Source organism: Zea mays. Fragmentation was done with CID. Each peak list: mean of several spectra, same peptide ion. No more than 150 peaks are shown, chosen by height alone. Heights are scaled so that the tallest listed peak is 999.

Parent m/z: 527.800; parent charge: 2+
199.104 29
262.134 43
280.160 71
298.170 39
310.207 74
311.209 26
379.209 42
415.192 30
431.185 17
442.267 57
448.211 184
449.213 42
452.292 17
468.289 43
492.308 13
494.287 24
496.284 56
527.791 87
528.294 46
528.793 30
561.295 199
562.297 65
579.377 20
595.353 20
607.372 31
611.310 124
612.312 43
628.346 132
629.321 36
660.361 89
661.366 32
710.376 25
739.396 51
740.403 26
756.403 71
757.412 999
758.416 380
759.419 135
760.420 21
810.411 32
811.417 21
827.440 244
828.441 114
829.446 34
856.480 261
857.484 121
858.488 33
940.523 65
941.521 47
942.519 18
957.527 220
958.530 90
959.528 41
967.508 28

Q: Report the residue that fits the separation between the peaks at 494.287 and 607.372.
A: Gap 113.085: leucine or isoleucine (L/I), residue mass 113.084.

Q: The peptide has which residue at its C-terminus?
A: Lysine, written K.

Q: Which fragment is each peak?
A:
- b2, 199.104
- y2, 262.134
- b3-H2O, 280.160
- b3, 298.170
- PVL internal, 310.207
- PVL internal M+1, 311.209
- y6++, 379.209
- LWD internal, 415.192
- y3-NH3, 431.185
- y3, 448.211
- y3 M+1, 449.213
- b5, 494.287
- PVLW internal, 496.284
- p++, 527.791
- p++ M+1, 528.294
- p++ M+2, 528.793
- y4, 561.295
- y4 M+1, 562.297
- a6, 579.377
- b6, 607.372
- PVLWD internal, 611.310
- PVLWD internal M+1, 612.312
- y5, 660.361
- y5 M+1, 661.366
- y6-H2O, 739.396
- y6-H2O M+1, 740.403
- y6, 757.412
- y6 M+1, 758.416
- y6 M+2, 759.419
- y6 M+3, 760.420
- y7, 856.480
- y7 M+1, 857.484
- y7 M+2, 858.488
- y8, 957.527
- y8 M+1, 958.530
- y8 M+2, 959.528

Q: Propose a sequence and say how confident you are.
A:
- PTVPVLWDK (0.99)

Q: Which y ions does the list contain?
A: y2, y3, y4, y5, y6, y7 and y8.

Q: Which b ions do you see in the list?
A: b2, b3, b5 and b6.

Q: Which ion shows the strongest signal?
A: The identity of the m/z 757.412 peak is y6: the last 6 residues (PVLWDK), charge 1+.